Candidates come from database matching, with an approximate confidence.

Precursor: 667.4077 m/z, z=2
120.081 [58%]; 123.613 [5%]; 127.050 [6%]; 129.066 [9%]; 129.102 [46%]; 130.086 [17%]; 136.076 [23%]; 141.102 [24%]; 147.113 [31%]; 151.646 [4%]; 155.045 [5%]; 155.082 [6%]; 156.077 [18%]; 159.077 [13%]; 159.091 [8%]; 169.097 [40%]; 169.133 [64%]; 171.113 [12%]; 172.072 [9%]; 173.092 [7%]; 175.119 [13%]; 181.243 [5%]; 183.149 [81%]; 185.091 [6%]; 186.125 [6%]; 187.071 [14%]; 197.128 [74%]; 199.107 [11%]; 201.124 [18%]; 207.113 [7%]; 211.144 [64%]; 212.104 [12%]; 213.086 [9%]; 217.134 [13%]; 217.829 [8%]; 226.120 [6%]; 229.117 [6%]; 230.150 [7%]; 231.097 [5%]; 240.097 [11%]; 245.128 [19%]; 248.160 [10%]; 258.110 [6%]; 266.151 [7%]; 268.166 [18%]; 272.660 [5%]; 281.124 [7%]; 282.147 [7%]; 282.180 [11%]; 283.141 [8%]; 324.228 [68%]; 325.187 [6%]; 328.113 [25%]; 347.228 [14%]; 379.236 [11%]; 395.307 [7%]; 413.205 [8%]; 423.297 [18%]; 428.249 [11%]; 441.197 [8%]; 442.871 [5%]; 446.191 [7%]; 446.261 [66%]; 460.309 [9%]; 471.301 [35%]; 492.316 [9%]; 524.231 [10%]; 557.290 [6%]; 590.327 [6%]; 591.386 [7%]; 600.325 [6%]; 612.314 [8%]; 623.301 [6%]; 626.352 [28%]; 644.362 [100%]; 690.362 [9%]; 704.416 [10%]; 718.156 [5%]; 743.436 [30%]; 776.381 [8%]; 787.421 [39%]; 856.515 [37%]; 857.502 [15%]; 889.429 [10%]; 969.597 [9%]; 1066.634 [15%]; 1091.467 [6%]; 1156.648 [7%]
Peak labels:
m/z 147.11: y1 +K
m/z 248.16: y2 +T
m/z 446.26: y4 +PT
m/z 644.36: y6 +PT
m/z 743.44: y7 +V
m/z 856.52: y8 +L
m/z 969.60: y9 +I
m/z 197.13: b2 +VP
m/z 268.17: b3 +A
m/z 591.39: b6 +PIL
m/z 129.10: y1-H2O
m/z 130.09: y1-NH3
m/z 230.15: y2-H2O
m/z 428.25: y4-H2O
m/z 626.35: y6-H2O
m/z 169.13: a2
m/z 266.15: int(PAP)
m/z 282.18: int(API)
m/z 324.23: int(PIL)
m/z 379.24: int(PAPI)
m/z 423.30: int(PILV)
m/z 492.32: int(PAPIL)
Candidates, best first:
#1 VPAPILVPTPTTK (near certain)
Formula: C63H108N14O17 | Error: -0.6 ppm | Matched intensity: 43% | Bond coverage: 9 of 12 | Source protein: Uncharacterized protein (AFUA_2G05920, Q4WHC2) | Precursor neutral mass: 1332.801 Da | Residues whose order the peaks leave open: V1-P2, P8-T9, P10-T11

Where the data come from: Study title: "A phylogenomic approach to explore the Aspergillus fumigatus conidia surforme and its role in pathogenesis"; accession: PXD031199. Sample details: material: conidial surface peptides (trypsin shaving); medium: potato dextrose agar. The peptides result from digestion with trypsin. These spectra were measured on Q Exactive HF.